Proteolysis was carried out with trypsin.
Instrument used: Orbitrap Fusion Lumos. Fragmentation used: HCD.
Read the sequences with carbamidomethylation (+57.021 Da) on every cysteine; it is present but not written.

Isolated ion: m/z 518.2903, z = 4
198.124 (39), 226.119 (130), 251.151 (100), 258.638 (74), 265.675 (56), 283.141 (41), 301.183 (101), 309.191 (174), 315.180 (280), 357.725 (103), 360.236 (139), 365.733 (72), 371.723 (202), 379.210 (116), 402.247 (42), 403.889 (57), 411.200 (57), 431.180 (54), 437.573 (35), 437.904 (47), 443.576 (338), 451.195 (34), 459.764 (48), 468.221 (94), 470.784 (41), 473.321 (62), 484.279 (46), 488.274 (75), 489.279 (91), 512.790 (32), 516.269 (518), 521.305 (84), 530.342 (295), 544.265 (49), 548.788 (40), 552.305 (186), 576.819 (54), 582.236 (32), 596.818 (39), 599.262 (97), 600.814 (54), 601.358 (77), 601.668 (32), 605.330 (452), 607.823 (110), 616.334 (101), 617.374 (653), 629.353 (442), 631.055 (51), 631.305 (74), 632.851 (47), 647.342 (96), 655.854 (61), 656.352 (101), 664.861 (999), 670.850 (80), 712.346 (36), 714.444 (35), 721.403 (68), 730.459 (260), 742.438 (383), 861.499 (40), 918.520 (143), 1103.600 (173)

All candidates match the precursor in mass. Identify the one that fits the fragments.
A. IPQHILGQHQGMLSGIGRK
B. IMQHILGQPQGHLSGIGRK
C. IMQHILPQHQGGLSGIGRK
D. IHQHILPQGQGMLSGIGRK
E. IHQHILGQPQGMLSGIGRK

The answer is D.

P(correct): 0.99
Interpreted peaks: 360.236: y3, 473.321: y4, 530.342: y5, 265.675: y5++, 617.374: y6, 309.191: y6++, 730.459: y7, 365.733: y7++, 861.499: y8, 918.520: y9, 459.764: y9++, 1103.600: y11, 552.305: y11++, 616.334: y12++, 664.861: y13++, 443.576: y13+++, 721.403: y14++, 251.151: b2, 379.210: b3, 516.269: b4, 258.638: b4++, 629.353: b5, 315.180: b5++, 742.438: b6, 371.723: b6++, 484.279: b8++, 512.790: b9++, 576.819: b10++, 605.330: b11++, 403.889: b11+++, 670.850: b12++, 607.823: y12-NH3++, 655.854: y13-H2O++, 656.352: y13-NH3++, 596.818: b11-NH3++, 488.274: a4, 601.358: a5, 714.444: a6, 198.124: int. PQ-CO, 226.119: int. PQ, 283.141: int. PQG, 411.200: int. PQGQ, 468.221: int. PQGQG, 599.262: int. PQGQGM